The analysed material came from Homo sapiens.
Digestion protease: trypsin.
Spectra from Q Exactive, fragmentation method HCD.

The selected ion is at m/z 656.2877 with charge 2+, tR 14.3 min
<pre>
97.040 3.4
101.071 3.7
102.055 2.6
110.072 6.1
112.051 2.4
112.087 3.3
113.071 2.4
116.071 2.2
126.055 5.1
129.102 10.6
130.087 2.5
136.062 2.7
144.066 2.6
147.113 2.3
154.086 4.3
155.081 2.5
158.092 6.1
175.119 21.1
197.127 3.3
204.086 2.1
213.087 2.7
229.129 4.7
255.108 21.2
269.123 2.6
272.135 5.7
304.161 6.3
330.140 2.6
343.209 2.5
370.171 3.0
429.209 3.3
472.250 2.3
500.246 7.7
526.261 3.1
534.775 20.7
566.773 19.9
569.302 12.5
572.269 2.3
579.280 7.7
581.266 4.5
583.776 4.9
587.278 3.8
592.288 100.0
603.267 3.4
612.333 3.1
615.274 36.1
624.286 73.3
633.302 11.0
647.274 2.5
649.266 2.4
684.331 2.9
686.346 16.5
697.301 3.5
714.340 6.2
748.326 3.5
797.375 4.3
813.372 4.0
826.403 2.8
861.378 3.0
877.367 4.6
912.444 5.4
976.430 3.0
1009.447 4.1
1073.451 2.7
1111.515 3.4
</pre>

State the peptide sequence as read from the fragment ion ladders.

Neutral mass 1310.561 Da (precursor m/z 656.2877, 2+).

Series: y; read from: C-terminus; start: water plus a proton (19.018):
y1 175.119: +156.101 = R
y2 304.161: +129.042 = E
y? 697.301: +393.140 = a gap (residues unknown)
From the last y ion to the whole peptide (MH+): 614.27 = a gap (residues unknown)

Starting from a proton (1.007), the b series reads from the N-terminus:
b2 272.135: +271.128 = a gap, perhaps D + R
b4 500.246: +228.111 = a gap, perhaps D + L/I, or E + V, or M + P
b5 615.274: +115.028 = D
b6 714.340: +99.066 = V
b7 861.378: +147.038 = M(+15.99)
Delta (MH+ - H2O - last b): 432.18 = a gap (residues unknown)

Between the cleavages of b 861.378 and y 304.161, by the precursor mass: 147.04 = M(+15.99)

The steps fix <gap 271.128><gap 228.111>DVM(ox)M(ox)ER, where a mass stands for residues that they leave open.

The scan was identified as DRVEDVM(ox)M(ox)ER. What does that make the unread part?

Gap 271.128 -> DR (271.128)
Gap 228.111 -> VE (228.111)
Its calculated mass is 1310.559 Da, and the precursor gives 1310.561.

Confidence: confident
Peak annotations:
102.06	imm E
112.09	imm R-17
158.09	y(1)-17
175.12	y(1)
255.11	b(2)-17
272.14	b(2)
304.16	y(2)
343.21	a(3)
472.25	a(4)
500.25	b(4)
587.28	a(5)
615.27	b(5)
624.29	precursor-64^2
633.30	y(5)-64
686.35	a(6)
697.30	y(5)
714.34	b(6)
748.33	y(6)-64
797.38	b(7)-64
861.38	b(7)
877.37	y(7)-64
1073.45	b(9)-64